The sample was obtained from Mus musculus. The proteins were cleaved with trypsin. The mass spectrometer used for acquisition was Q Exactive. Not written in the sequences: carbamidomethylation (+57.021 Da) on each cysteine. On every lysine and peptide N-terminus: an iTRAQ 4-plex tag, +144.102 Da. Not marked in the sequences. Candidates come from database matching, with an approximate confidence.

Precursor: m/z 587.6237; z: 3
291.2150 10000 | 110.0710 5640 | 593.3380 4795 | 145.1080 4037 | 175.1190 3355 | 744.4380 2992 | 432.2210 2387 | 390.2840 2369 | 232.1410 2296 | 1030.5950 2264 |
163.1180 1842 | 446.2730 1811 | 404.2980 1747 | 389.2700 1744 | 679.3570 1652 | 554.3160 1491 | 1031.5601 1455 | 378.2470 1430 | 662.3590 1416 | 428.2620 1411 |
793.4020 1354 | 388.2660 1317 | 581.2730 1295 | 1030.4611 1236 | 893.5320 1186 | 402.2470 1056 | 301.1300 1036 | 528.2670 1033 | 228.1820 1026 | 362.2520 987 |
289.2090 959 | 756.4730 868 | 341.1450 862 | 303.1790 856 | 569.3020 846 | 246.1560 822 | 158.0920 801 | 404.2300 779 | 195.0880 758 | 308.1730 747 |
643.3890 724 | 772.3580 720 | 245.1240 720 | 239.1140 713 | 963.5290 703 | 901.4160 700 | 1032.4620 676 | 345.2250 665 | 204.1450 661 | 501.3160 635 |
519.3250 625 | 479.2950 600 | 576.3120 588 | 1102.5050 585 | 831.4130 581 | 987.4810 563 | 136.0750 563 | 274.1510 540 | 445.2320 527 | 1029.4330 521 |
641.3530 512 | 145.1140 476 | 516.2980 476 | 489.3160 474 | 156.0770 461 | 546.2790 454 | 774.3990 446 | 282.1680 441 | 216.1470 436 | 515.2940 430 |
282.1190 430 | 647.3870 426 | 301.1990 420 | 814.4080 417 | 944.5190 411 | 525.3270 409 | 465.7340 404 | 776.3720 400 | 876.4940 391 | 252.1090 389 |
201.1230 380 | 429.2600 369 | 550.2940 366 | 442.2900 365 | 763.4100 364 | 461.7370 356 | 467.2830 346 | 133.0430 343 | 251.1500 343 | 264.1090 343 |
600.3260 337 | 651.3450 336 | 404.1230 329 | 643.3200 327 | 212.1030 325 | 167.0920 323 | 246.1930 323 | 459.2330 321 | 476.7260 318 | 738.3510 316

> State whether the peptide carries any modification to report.
Yes, specifically deamidation on N5.

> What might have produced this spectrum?
1. YHTIN[Deamidated]GHNCEVK (firm, 99%)

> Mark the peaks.
291.2150 y1 | 390.2840 y2 | 519.3250 y3 | 679.3570 y4 | 793.4020 y5 | 465.7340 y6^2+ | 987.4810 y7 | 1102.5050 y8 | 308.1730 b1 | 445.2320 b2 | 546.2790 b3 | 831.4130 b6 | 501.3160 y3-H2O | 776.3720 y5-NH3 | 528.2670 b3-H2O | 641.3530 b4-H2O | 404.1230 internal NCE | 110.0710 imm H | 133.0430 imm C(cam) | 136.0750 imm Y | 145.1080 cleaved tag

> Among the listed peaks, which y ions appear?
y1, y2, y3, y4, y5, y6, y7 and y8.

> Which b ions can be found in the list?
b1, b2, b3 and b6.

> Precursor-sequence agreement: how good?
That is an error of -3.6 ppm, since the calculated m/z is 587.6258.